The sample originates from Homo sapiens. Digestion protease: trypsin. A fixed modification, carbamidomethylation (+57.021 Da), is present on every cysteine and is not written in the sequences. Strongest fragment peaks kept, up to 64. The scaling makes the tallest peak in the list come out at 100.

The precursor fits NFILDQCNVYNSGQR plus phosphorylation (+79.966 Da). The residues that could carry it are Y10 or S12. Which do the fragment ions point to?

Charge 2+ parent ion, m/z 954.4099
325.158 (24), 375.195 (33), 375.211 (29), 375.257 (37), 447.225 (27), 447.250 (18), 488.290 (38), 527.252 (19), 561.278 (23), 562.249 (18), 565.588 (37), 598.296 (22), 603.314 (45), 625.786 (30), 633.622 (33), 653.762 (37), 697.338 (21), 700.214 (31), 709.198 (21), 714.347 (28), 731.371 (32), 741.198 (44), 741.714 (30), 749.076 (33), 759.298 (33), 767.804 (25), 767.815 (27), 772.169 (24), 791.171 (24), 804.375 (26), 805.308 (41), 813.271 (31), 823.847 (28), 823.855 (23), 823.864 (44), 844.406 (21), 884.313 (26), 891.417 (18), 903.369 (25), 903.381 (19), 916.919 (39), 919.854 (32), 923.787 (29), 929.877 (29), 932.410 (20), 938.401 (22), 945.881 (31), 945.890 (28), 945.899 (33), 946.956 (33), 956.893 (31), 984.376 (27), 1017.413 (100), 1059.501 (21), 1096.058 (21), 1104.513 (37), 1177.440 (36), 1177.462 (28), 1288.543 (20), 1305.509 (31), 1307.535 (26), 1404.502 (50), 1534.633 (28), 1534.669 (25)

The modification lies on Y10, hence NFILDQCNVY(ph)NSGQR. Take y4 at 447.225 and y5 at 561.278: this evidence fits Y10 and not S12.

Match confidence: very strong, 99%
Fragment ions:
m/z 375.195: b3
m/z 447.225: y4
m/z 488.290: b4
m/z 561.278: y5
m/z 603.314: b5
m/z 714.347: b6-NH3
m/z 731.371: b6
m/z 823.855: y13^2
m/z 891.417: b7
m/z 903.369: y7
m/z 945.899: precursor-NH3^2
m/z 1017.413: y8
m/z 1104.513: b9
m/z 1177.440: y9
m/z 1305.509: y10